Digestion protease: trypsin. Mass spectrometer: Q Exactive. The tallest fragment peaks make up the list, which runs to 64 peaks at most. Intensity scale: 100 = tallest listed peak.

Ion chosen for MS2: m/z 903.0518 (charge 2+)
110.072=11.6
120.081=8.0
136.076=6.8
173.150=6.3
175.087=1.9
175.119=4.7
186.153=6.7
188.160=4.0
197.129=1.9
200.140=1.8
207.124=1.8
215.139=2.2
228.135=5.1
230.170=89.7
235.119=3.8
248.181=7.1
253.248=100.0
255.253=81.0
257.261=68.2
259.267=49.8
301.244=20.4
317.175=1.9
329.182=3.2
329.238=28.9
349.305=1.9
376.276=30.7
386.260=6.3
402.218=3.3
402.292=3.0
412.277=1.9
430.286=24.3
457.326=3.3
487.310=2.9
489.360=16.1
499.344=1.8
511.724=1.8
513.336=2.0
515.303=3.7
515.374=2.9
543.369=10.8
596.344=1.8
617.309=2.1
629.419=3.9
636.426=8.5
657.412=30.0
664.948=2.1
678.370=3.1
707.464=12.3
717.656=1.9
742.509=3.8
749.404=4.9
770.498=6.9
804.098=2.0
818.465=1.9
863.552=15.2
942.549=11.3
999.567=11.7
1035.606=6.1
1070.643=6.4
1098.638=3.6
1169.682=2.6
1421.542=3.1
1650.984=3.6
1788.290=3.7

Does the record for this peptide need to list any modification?
Yes, the peptide is modified: a TMT 6/10/11-plex tag on the N-terminus and a TMT 6/10/11-plex tag on K13.

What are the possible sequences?
(tmt)-VTLNIGDGVAFLK(tmt) (0.99)

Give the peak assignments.
120.081 → imm F
228.135 → int. GVA
230.170 → whole tag
301.244 → a1
329.182 → int. TLN
329.238 → b1
376.276 → y1
402.292 → a2
412.277 → b2-H2O
430.286 → b2
489.360 → y2
515.374 → a3
543.369 → b3
629.419 → a4
636.426 → y3
657.412 → b4
707.464 → y4
770.498 → b5
863.552 → y6
942.549 → b7
999.567 → b8
1035.606 → y8
1070.643 → a9
1098.638 → b9
1169.682 → b10

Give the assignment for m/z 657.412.
m/z 657.412 is due to b4, that is, the first 4 residues (VTLN), charge 1+.